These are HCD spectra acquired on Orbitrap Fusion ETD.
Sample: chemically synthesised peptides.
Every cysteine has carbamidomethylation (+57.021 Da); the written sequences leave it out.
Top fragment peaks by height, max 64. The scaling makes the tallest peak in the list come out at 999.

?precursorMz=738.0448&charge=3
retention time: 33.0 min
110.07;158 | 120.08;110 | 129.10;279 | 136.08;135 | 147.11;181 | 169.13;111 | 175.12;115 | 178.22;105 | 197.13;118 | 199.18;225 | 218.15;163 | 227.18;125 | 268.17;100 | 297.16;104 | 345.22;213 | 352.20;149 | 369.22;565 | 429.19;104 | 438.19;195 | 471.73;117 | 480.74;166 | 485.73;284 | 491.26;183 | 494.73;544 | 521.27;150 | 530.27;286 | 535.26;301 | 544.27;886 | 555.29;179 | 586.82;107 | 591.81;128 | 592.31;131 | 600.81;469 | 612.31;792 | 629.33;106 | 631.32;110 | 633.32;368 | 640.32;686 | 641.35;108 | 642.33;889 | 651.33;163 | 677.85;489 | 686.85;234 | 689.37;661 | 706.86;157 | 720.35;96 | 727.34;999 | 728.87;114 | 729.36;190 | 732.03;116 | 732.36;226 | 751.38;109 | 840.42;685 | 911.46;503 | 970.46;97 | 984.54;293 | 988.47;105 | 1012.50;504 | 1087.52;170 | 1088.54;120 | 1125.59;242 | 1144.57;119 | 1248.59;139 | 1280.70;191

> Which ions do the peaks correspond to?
[(110.07, "immonium H"), (175.12, "y1"), (352.20, "y3-NH3"), (369.22, "y3"), (429.19, "b7-H2O^2"), (438.19, "b7^2"), (485.73, "b8-H2O^2"), (494.73, "b8^2"), (535.26, "b9-H2O^2"), (544.27, "b9^2"), (555.29, "y5"), (591.81, "b10-H2O^2"), (592.31, "b10-H2O^2+i"), (600.81, "b10^2"), (612.31, "y6"), (642.33, "b11-H2O^2"), (651.33, "b11^2"), (677.85, "b12-H2O^2"), (686.85, "b12^2"), (727.34, "y7"), (732.03, "p-H2O^3"), (732.36, "p-NH3^3"), (840.42, "y8"), (911.46, "y9"), (988.47, "b8"), (1012.50, "y10"), (1125.59, "y11")]

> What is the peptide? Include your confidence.
EQQNHHTLVLTALDGGEPPR
Estimated probability: 99%
Not ruled out: none

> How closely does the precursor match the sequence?
The deviation from the calculated m/z of 738.0417 is +4.2 ppm.

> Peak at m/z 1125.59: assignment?
m/z 1125.59: y11, the last 11 residues (LTALDGGEPPR), charge 1+.

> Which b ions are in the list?
b7, b8, b9, b10, b11 and b12.

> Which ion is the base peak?
m/z 727.34 is due to y7, that is, the last 7 residues (DGGEPPR), charge 1+.